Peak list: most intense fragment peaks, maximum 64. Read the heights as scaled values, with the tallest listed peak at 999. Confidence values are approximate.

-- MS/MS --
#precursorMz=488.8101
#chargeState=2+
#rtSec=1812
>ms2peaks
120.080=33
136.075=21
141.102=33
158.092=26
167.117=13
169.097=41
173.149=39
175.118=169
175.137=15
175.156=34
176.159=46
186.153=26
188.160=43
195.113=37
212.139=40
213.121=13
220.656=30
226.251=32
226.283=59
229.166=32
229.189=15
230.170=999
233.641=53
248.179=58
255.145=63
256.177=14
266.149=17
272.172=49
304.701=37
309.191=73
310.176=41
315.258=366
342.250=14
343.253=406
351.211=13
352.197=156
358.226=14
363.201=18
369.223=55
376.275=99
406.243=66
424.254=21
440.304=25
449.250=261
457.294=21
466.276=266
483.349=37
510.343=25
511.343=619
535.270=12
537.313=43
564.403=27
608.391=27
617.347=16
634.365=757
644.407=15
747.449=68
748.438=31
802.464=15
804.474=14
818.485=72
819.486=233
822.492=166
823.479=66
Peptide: (+229.16)-LPAPPPR
Match probability: 99%
Mods: a TMT 6/10/11-plex tag on the N-terminus
Elemental formula: C43[13C]4H78N11[15N]O10
Calculated mass: 975.6068 Da
Error: -1.2 ppm
Precursor neutral mass: 975.606 Da
Peak identities:
- 175.118: y1
- 272.172: y2
- 369.223: y3
- 466.276: y4
- 233.641: y4(2+)
- 537.313: y5
- 634.365: y6
- 343.253: b1
- 440.304: b2
- 511.343: b3
- 608.391: b4
- 158.092: y1-NH3
- 255.145: y2-NH3
- 351.211: y3-H2O
- 352.197: y3-NH3
- 449.250: y4-NH3
- 315.258: a1
- 483.349: a3
- 141.102: internal-PA-CO
- 167.117: internal-PP-CO
- 169.097: internal-PA
- 195.113: internal-PP
- 266.149: internal-PAP
- 363.201: internal-PAPP
- 230.170: cleaved tag

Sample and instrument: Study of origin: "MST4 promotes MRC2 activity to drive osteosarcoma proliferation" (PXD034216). In terms of species, the sample is from Homo sapiens. The sample: strain: SaOS-2; material: osteosarcoma cells; tmt mix: MST4 overexpression and empty vector control, three replicates each. Digest: trypsin. Instrument = Orbitrap Fusion; fragmentation = HCD.